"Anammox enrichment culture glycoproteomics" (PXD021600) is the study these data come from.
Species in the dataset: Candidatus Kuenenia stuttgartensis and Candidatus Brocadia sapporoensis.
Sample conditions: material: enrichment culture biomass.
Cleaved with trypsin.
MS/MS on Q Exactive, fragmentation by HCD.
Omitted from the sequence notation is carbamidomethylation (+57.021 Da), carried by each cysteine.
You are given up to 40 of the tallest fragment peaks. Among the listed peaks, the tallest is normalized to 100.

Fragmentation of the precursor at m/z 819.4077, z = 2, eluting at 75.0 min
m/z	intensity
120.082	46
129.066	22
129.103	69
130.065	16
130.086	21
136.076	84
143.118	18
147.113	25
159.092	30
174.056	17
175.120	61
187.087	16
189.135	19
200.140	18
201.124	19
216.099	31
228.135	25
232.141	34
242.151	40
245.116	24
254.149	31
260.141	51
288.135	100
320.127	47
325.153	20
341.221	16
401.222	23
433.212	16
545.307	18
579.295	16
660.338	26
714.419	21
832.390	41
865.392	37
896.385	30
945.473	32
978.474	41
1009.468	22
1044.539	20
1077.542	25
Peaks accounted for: {"175.12": "y1", "579.30": "y5", "865.39": "y8", "978.47": "y9", "1077.54": "y10", "320.13": "b2", "433.21": "b3", "660.34": "b5", "341.22": "internal IQV", "159.09": "W immonium"}
Best candidate: TW(diox)IQVIGNDMTTAR
Confidence in the match: 85%
Alternatives: none
Modifications: dioxidation on W2
Theoretical neutral mass: 1636.7879 Da
Error: +7.9 ppm
Explained intensity: 25%
Bond coverage: 7 of 13
Residues the ladder does not order: T1-W2, G7-D9, M10-A13